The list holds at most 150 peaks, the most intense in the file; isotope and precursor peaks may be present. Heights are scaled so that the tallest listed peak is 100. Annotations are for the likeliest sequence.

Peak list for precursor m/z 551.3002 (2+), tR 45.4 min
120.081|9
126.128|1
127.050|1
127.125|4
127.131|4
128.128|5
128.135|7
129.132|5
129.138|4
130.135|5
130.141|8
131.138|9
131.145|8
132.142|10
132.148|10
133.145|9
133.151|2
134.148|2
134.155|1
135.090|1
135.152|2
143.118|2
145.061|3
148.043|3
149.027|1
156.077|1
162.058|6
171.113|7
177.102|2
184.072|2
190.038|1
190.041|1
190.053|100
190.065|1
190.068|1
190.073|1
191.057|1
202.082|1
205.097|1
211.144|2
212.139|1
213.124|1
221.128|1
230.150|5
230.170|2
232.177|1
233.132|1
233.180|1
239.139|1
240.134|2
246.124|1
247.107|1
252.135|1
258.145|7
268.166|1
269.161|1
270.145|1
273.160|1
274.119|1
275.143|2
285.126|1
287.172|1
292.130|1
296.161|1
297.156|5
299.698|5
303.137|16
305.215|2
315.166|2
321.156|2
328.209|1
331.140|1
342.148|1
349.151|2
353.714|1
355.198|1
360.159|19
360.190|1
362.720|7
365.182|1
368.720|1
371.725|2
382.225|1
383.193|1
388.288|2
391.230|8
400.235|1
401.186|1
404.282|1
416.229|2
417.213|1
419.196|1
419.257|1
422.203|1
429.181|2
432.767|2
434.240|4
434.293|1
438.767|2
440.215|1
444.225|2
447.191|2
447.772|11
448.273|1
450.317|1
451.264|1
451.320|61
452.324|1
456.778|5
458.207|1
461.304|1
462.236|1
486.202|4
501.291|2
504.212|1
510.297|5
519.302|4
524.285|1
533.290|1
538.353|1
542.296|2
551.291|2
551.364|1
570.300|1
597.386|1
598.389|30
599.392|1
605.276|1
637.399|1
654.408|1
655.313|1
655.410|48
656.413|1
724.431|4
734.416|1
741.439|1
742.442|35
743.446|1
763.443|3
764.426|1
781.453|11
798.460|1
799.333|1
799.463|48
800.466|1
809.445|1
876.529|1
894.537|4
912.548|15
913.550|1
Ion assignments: 451.320 is y1 | 598.389 is y2 | 655.410 is y3 | 742.442 is y4 | 371.725 is y4^2 | 799.463 is y5 | 400.235 is y5^2 | 912.548 is y6 | 456.778 is y6^2 | 190.053 is b1 | 303.137 is b2 | 360.159 is b3 | 447.191 is b4 | 504.212 is b5 | 434.293 is y1-NH3 | 637.399 is y3-H2O | 724.431 is y4-H2O | 362.720 is y4-H2O^2 | 781.453 is y5-H2O | 391.230 is y5-H2O^2 | 894.537 is y6-H2O | 447.772 is y6-H2O^2 | 239.139 is b2-CH4SO | 285.126 is b2-H2O | 296.161 is b3-CH4SO | 342.148 is b3-H2O | 383.193 is b4-CH4SO | 429.181 is b4-H2O | 440.215 is b5-CH4SO | 486.202 is b5-H2O | 162.058 is a1 | 275.143 is a2 | 419.196 is a4 | 519.302 is parent-CH4SO^2 | 542.296 is parent-H2O^2 | 127.050 is int(GS-H2O) | 143.118 is int(LG-CO) | 145.061 is int(GS) | 171.113 is int(LG) | 177.102 is int(GF-CO) | 184.072 is int(GSG-H2O) | 202.082 is int(GSG) | 205.097 is int(GF) | 240.134 is int(LGS-H2O) | 258.145 is int(LGS) | 274.119 is int(SGF-H2O) | 292.130 is int(SGF) | 315.166 is int(LGSG) | 349.151 is int(GSGF) | 120.081 is Imm-F | 305.215 is tag ion | 126.128 is reporter | 127.125 is reporter | 127.131 is reporter | 128.128 is reporter | 128.135 is reporter | 129.132 is reporter | 129.138 is reporter | 130.135 is reporter | 130.141 is reporter | 131.138 is reporter | 131.145 is reporter | 132.142 is reporter | 132.148 is reporter | 133.145 is reporter | 133.151 is reporter | 134.148 is reporter | 134.155 is reporter | 135.152 is reporter | 448.273 is y6-H2O^2 iso1 | 452.324 is y1 iso1 | 599.392 is y2 iso1 | 656.413 is y3 iso1 | 743.446 is y4 iso1 | 800.466 is y5 iso1 | 913.550 is y6 iso1
Candidates, best first: {"[+42.0106]-M[+15.9949]LGSGFK[+304.2071]": 0.99}
PTMs: acetylation on the N-terminus, oxidation on M1 and a TMTpro tag on K7
Molecular formula: C43[13C]7H81N9[15N]2O14S
Theoretical neutral mass: 1100.5861 Da
Precursor mass error: -0.2 ppm
Explained intensity: 88%
Bond coverage: 6 of 6
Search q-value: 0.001
Species: Mus musculus
Residues whose order the peaks leave open: none

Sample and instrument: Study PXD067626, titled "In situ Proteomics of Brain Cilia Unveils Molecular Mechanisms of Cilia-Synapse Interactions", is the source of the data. Taxonomy: Mus musculus. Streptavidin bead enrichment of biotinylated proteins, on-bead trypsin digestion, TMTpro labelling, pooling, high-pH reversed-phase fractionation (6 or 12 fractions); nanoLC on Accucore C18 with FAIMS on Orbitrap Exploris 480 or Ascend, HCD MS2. Sample conditions: extract: streptavidin-enriched biotinylated proteins; fraction: fraction 8. Enzyme used for proteolysis: trypsin. Which fragmentation method? HCD.